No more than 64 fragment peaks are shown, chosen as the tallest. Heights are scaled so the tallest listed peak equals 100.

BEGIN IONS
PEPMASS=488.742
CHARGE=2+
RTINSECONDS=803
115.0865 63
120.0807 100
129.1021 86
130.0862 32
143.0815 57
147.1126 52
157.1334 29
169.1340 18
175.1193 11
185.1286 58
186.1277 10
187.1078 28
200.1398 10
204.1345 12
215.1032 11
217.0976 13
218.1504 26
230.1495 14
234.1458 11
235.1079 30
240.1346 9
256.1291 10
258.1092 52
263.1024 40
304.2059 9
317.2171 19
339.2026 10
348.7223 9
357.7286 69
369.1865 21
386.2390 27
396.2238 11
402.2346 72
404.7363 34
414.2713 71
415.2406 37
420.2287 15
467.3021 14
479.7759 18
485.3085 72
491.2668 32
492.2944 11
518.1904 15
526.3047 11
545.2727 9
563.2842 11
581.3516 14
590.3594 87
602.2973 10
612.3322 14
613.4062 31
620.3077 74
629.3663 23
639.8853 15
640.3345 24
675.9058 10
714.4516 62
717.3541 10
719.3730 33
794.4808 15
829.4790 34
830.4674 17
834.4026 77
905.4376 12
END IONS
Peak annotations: 147.11 y(1) +K | 218.15 y(2) +A | 317.22 y(3) +V | 420.23 y(4) +C | 491.27 y(5) +A | 620.31 y(6) +E | 719.37 y(7) +V | 834.40 y(8) +D | 905.44 y(9) +A | 143.08 b(2) +AA | 258.11 b(3) +D | 129.10 y(1)-H2O | 130.09 y(1)-NH3 | 200.14 y(2)-H2O | 602.30 y(6)-H2O | 115.09 a(2)
Likeliest peptide: AADVEACVAK, almost certain
Formula: C40H69N11O15S
Theoretical neutral mass: 975.4695 Da
From protein: UDP-N-acetylmuramoylalanine--D-glutamate ligase (murD, B2UPV8)
Position in protein: 383-392
Species: Akkermansia muciniphila
Precursor neutral mass: 975.469 Da
Stretches of unproven order: none
Another precursor seems to contribute: FDTKAPGLK (2+), giving 263.10 b(2) | 414.27 y(4) | 485.31 y(5) | 563.28 b(5) | 613.41 y(6) | 714.45 y(7) | 717.35 b(7) | 829.48 y(8)

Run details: Source species: Akkermansia muciniphila ATCC BAA-835. Recorded for this sample: strain: MucT (ATCC BAA-835); material: cells; medium: basal medium; treatment: vehicle control; time: 21 h. The protease used was trypsin. Measured on Orbitrap Exploris 480 (HCD).